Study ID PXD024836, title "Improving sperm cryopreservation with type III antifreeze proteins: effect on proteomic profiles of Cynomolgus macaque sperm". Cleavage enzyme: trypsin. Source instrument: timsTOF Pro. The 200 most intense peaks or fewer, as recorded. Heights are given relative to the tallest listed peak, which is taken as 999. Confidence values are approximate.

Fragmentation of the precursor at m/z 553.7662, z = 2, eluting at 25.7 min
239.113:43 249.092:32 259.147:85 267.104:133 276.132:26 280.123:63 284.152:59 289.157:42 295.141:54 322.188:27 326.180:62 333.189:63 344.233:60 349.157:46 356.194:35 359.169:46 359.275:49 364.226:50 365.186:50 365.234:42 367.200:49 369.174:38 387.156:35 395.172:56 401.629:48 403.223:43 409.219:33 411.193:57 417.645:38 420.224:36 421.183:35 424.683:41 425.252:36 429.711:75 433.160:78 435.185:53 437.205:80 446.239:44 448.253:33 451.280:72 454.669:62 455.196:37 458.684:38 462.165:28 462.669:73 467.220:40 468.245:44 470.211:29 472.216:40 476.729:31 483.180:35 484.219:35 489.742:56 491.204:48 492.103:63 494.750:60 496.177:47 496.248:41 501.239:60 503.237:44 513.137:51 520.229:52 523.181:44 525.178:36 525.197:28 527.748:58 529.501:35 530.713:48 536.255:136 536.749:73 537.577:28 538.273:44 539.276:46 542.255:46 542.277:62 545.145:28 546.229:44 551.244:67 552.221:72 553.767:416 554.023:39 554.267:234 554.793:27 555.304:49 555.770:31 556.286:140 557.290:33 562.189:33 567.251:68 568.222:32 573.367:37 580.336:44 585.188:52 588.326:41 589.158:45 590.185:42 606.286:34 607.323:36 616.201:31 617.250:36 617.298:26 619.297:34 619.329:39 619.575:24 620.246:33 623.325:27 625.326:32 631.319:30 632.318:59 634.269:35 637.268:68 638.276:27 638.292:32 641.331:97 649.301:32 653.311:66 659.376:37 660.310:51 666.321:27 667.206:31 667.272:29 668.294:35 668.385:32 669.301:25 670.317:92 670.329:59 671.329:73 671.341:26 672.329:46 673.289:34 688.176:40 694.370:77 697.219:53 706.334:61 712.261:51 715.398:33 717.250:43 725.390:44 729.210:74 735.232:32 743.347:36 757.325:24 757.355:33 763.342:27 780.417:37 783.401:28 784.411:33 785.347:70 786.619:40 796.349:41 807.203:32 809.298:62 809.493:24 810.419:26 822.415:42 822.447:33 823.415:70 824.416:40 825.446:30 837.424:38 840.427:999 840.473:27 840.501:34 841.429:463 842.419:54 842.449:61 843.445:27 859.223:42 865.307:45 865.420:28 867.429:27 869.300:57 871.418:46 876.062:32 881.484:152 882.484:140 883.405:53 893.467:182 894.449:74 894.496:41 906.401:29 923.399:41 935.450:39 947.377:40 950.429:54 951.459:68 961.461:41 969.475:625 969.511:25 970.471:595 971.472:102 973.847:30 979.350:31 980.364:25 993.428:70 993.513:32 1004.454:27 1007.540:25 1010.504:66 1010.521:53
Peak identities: a2 at 239.113; b2-H2O at 249.092; b2 at 267.104; b5^2 at 276.132; y2 at 322.188; a4 at 409.219; b4 at 437.205; y8-NH3^2 at 476.729; y4-H2O at 538.273; b5 at 551.244; p^2 at 553.767; p^2 isotope at 554.267; y4 at 556.286; y4 isotope at 557.290; b6 at 638.292; y5-NH3 at 653.311; y5 at 670.329; a7 at 757.355; y6 at 783.401; b7 at 785.347; y7-H2O at 822.415; y7-NH3 at 823.415; y7-NH3 isotope at 824.416; y7 at 840.427; y7 isotope at 841.429; y8-H2O at 951.459; y8 at 969.475; y8 isotope at 970.471; y8 2nd isotope at 971.472
Possible sequences:
#1 HEGINSFFR (prob. 99%)
Modified residues: none
Calculated mass: 1105.5305 Da
Cleavages seen: 7 of 8
Precursor neutral mass: 1105.518 Da
Order not fixed by the main ion series: F8-R9